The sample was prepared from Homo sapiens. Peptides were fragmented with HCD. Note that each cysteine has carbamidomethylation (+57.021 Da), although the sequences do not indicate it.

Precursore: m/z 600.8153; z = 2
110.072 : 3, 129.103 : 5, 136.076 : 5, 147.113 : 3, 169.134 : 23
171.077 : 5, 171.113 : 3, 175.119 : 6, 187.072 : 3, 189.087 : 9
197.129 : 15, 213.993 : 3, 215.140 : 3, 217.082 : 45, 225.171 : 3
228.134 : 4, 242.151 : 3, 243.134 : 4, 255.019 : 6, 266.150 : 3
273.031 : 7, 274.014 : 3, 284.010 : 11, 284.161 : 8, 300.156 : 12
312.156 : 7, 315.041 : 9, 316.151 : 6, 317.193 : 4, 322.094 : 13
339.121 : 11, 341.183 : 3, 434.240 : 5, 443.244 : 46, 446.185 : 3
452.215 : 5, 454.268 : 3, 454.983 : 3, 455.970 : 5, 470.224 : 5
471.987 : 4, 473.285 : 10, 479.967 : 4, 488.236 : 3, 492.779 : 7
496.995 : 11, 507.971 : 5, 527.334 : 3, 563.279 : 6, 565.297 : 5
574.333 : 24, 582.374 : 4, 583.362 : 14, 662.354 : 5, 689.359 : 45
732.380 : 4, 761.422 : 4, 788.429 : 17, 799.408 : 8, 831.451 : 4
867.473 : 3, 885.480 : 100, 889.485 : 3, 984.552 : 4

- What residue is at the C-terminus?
  Arginine, written R.

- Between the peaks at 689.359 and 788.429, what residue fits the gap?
  That is a gap of 99.070, so it matches valine (V) (residue mass 99.068).

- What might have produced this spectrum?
  TDVPVDTGVAAR (99%)

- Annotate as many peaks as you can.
  175.119: y1+, 317.193: y3+, 473.285: y5+, 574.333: y6+, 689.359: y7+, 788.429: y8+, 885.480: y9+, 443.244: y9++, 984.552: y10+, 492.779: y10++, 217.082: b2+, 316.151: b3+, 867.473: y9-H2O+, 434.240: y9-H2O++, 189.087: a2+, 169.134: internal VP-CO, 171.113: internal VA, 197.129: internal VP, 228.134: internal GVA, 242.151: internal VAA, 312.156: internal DVP, 470.224: internal PVDTG

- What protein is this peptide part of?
  Tumor protein D54 (TPD52L2, O43399), residues 23 to 34.